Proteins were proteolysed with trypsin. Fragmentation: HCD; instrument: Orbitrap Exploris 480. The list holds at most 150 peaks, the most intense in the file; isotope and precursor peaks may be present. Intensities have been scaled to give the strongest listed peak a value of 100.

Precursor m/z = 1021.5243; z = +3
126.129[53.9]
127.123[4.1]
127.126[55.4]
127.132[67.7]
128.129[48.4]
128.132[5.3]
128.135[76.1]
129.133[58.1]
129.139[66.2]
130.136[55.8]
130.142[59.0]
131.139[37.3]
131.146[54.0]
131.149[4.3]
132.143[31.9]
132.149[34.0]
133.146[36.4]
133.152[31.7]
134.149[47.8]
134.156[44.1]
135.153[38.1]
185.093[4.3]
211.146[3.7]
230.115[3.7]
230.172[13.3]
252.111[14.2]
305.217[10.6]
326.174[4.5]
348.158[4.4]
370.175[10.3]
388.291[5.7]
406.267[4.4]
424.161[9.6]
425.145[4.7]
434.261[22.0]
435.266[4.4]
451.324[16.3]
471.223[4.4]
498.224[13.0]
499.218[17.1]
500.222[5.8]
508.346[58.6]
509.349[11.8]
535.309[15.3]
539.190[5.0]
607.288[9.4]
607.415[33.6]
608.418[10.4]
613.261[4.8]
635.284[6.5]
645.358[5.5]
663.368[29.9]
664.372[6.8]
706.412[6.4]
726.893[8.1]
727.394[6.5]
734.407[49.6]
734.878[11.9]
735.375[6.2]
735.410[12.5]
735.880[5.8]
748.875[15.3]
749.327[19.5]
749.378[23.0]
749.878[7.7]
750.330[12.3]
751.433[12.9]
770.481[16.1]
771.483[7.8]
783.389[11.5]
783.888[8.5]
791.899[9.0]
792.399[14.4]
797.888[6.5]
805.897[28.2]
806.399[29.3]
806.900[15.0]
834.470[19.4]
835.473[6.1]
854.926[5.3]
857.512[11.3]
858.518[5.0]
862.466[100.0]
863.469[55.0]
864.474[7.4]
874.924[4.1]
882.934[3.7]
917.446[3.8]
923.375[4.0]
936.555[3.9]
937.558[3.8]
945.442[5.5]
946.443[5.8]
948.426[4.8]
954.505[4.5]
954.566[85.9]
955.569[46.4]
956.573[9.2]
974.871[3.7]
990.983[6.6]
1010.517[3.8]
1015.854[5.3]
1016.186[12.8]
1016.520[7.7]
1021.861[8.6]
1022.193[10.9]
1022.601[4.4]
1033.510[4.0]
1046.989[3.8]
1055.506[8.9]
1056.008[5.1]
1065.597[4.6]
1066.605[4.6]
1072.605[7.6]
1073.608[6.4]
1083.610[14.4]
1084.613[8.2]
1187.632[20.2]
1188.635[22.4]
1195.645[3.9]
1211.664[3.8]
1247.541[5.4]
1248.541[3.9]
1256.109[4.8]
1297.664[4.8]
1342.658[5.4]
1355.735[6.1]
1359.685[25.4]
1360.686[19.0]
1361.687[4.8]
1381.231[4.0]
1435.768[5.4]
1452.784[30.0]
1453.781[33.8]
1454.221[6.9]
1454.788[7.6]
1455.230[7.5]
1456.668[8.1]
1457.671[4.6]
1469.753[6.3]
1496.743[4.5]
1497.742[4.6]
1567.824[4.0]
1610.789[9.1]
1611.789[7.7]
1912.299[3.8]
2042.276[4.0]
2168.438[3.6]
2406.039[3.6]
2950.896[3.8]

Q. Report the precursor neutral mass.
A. Take the m/z, subtract 1.00728, multiply what remains by 3, and you get 3061.551 Da.

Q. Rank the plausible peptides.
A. [TMTpro]-ETQAQPLDGDHNPGSQEPSYVGK[TMTpro] (99%)

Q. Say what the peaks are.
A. tag reporter 126.129, tag reporter 127.123, tag reporter 127.126, tag reporter 127.132, tag reporter 128.129, tag reporter 128.132, tag reporter 128.135, tag reporter 129.133, tag reporter 129.139, tag reporter 130.136, tag reporter 130.142, tag reporter 131.139, tag reporter 131.146, tag reporter 131.149, tag reporter 132.143, tag reporter 132.149, tag reporter 133.146, tag reporter 133.152, tag reporter 134.149, tag reporter 134.156, tag reporter 135.153, int PS 185.093, int PL 211.146, int TQ 230.115, int HN 252.111, intact tag 305.217, int PLD 326.174, int PSY 348.158, int PGSQ 370.175, a1+ 406.267, int GDHN 424.161, int DGDH 425.145, b1+ 434.261, b1+ 13C 435.266, y1+ 451.324, int PLDGD 498.224, int PGSQE 499.218, int PGSQE 13C 500.222, y2+ 508.346, y2+ 13C 509.349, b2+ 535.309, y3+ 607.415, y3+ 13C 608.418, int PLDGDH 635.284, b3-H2O+ 645.358, b3+ 663.368, b3+ 13C 664.372, a4+ 706.412, y11++ 726.893, y11++ 13C 727.394, b4+ 734.407, b4+ 13C 735.410, b11++ 748.875, b11++ 13C 749.378, b11++ 13C2 749.878, y4+ 770.481, y4+ 13C 771.483, b12++ 805.897, b12++ 13C 806.399, b12++ 13C2 806.900, a5+ 834.470, a5+ 13C 835.473, y5+ 857.512, y5+ 13C 858.518, b5+ 862.466, b5+ 13C 863.469, b5+ 13C2 864.474, b14++ 882.934, b15-H2O++ 917.446, y6-H2O+ 936.555, y6-H2O+ 13C 937.558, y6+ 954.566, y6+ 13C 955.569, y6+ 13C2 956.573, parent-NH3+++ 1015.854, parent-NH3+++ 13C 1016.186, parent-NH3+++ 13C2 1016.520, y7-H2O+ 1065.597, y7-H2O+ 13C 1066.605, b7+ 1072.605, b7+ 13C 1073.608, y7+ 1083.610, y7+ 13C 1084.613, b8+ 1187.632, b8+ 13C 1188.635, y8+ 1211.664, y21-NH3++ 1256.109, b10-NH3+ 1342.658, y10+ 1355.735, b10+ 1359.685, b10+ 13C 1360.686, b10+ 13C2 1361.687, y11+ 1452.784, y11+ 13C 1453.781, y11+ 13C2 1454.788, b11+ 1496.743, b11+ 13C 1497.742, b12+ 1610.789, b12+ 13C 1611.789

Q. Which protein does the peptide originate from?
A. Peroxisomal membrane protein PEX16 (Pex16, Q91XC9), residues 147 to 169.

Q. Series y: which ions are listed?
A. y1, y2, y3, y4, y5, y6, y7, y8, y10 and y11.

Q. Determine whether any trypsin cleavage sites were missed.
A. No.